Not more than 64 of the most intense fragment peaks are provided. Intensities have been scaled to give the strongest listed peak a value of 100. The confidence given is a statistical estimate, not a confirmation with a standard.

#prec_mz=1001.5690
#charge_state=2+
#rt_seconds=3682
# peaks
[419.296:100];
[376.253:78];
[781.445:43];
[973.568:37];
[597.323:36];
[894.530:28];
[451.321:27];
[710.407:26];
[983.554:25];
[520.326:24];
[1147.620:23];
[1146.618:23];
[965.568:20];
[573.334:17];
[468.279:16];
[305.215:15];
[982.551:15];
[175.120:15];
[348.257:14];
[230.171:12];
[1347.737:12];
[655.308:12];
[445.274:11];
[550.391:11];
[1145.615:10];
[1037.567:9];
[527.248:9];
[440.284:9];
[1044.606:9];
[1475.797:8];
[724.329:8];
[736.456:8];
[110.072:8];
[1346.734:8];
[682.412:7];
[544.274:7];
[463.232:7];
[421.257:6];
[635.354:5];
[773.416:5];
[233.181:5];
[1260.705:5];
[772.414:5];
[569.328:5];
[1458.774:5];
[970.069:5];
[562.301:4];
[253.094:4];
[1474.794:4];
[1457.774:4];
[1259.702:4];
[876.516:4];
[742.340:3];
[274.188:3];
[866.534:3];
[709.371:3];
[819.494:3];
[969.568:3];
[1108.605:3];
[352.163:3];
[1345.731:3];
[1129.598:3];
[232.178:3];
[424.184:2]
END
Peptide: [+304.2071]-YEIALAPGM[+15.9949]GEVK[+304.2071] (almost certain, 98%)
Mods: a TMTpro tag on the N-terminus, oxidation on M9 and a TMTpro tag on K13 | Bonds covered: 9 of 12 | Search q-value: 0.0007 | Protein match: Sterol 26-hydroxylase, mitochondrial (Cyp27a1, Q9DBG1) | Location: 500-512 | Protein's organism: Mus musculus
Explained peaks:
781.445: b4
973.568: y7-CH4SO
597.323: b2
894.530: b5
451.321: y1
710.407: b3
965.568: b6
468.279: b1
305.215: whole tag
550.391: y2
1037.567: y7
440.284: a1
1044.606: b7-H2O
736.456: y4
682.412: a3
1260.705: b10-CH4SO isotope
569.328: a2
970.069: p-CH4SO++ isotope
1259.702: b10-CH4SO
876.516: b5-H2O
866.534: a5
819.494: y5-CH4SO
969.568: p-CH4SO++
1108.605: y8

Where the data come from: Organism(s): Mus musculus. The sample: run type: fraction series; material: liver; fraction: 48. Protease used: trypsin. MS/MS on Orbitrap Exploris 480, fragmentation by HCD.